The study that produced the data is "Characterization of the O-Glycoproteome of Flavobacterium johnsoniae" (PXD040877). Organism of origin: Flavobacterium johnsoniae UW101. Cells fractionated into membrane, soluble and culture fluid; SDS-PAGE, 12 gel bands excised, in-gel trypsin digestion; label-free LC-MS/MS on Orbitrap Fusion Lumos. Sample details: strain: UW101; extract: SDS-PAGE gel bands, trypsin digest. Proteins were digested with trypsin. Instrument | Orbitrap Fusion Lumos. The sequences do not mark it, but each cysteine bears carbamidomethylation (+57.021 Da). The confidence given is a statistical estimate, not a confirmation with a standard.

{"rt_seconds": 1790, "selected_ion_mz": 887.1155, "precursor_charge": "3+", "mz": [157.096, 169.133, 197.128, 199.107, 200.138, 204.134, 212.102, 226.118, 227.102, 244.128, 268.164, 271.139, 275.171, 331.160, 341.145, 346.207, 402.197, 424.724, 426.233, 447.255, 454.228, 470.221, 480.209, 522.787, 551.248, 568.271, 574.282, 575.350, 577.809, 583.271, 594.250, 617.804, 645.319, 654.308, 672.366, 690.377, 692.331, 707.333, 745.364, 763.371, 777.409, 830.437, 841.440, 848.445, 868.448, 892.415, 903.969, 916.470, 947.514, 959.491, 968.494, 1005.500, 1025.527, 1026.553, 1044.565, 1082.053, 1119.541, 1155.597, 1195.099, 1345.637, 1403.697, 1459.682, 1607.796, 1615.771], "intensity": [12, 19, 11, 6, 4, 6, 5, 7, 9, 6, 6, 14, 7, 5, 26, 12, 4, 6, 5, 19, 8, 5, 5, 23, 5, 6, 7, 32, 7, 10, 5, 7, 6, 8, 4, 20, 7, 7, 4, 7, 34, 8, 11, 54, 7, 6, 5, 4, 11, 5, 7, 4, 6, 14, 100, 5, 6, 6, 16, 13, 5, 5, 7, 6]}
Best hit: GVNPENLEAKGFGSSQPVASN[Deamidated]KTAAGK
Conf.: 0.98
Competing matches: -
Precursor error: -0.1 ppm | Explained intensity: 86% | Bonds covered: 18 of 26 | Protein: OmpA/MotB domain protein (Fjoh_0697, A5FM39) | Location: 442-468 | Order not shown by the fragments: G1-V2, P4-E5, N6-L7, G11-F12, G13-Q16, G26-K27
Fragment annotation:
ion	m/z
y2	204.13
y3	275.17
y4	346.21
y5	447.26
y6	575.35
y7	690.38
y8	777.41
y9	848.45
y9++	424.72
y10	947.51
y11	1044.57
y11++	522.79
y15	1403.70
y17	1607.80
y18++	868.45
y19++	903.97
y20++	968.49
y22++	1082.05
y24++	1195.10
b2	157.10
b3	271.14
b16	1615.77
y7-H2O	672.37
y9-H2O	830.44
y11-H2O	1026.55
y12-NH3	1155.60
y12-H2O++	577.81
y20-H2O++	959.49
b5-NH3	480.21
b6-NH3	594.25
b7-NH3	707.33
b14-NH3++	692.33
int. PV-CO	169.13
int. PV	197.13
int. PE-CO	199.11
int. AK	200.14
int. NP	212.10
int. QP	226.12
int. PE	227.10
int. N[Deamidated]K	244.13
int. PVA	268.16
int. SN[Deamidated]K	331.16
int. NPE	341.15
int. ASN[Deamidated]K	402.20
int. PENL	454.23
int. PVASN[Deamidated]	470.22
int. PENLE	583.27
int. PENLEA	654.31